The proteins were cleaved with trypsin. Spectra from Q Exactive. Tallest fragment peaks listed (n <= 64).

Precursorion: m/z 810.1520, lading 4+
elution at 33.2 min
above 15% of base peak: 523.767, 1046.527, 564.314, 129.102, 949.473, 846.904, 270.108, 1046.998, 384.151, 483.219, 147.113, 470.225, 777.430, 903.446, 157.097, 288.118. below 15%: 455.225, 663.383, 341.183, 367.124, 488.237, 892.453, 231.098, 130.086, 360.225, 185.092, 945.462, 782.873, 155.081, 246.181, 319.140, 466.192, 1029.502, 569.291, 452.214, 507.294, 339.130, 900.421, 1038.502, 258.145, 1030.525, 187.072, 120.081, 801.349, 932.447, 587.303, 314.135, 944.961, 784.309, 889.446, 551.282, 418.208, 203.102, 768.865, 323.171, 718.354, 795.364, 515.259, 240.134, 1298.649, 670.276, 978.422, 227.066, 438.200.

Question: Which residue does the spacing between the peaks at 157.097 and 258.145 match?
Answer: gap=101.048; residue=threonine (T); residue mass=101.048

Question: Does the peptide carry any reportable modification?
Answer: No, none.

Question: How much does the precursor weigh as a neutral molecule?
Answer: 3236.579 Da; that is (m/z − 1.00728) times 4.

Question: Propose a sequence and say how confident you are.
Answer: GVTTEVKSVEMHHEQLTEGVPGDNVGFNVK, probability 0.99

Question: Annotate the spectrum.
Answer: 120.081 [immonium F] | 129.102 [a2] | 130.086 [y1-17] | 147.113 [y1] | 155.081 [int(PG)] | 157.097 [b2] | 185.092 [int(TT-18)] | 187.072 [int(EG)] | 203.102 [int(TT)] | 231.098 [int(TE)] | 240.134 [b3-18] | 246.181 [y2] | 258.145 [b3] | 270.108 [int(PGD)] | 288.118 [int(TEG)] | 319.140 [int(GFN)] | 341.183 [b4-18] | 360.225 [y3] | 384.151 [int(PGDN)] | 418.208 [int(NVGF)] | 470.225 [b5-18] | 483.219 [int(PGDNV)] | 488.237 [b5] | 507.294 [y4] | 515.259 [y10-17^2] | 523.767 [y10^2] | 564.314 [y5] | 569.291 [b6-18] | 587.303 [b6] | 663.383 [y6] | 718.354 [b13^2] | 777.430 [y7] | 782.873 [b14^2] | 846.904 [b15^2] | 892.453 [y8] | 903.446 [b16^2] | 932.447 [y9-17] | 944.961 [b17-18^2] | 945.462 [b17-17^2] | 949.473 [y9] | 1029.502 [y10-17] | 1046.527 [y10] | 1046.998 [b19^2] | 1298.649 [b12]

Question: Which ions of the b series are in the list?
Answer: b2, b3, b5, b6, b12, b13, b14, b15, b16 and b19.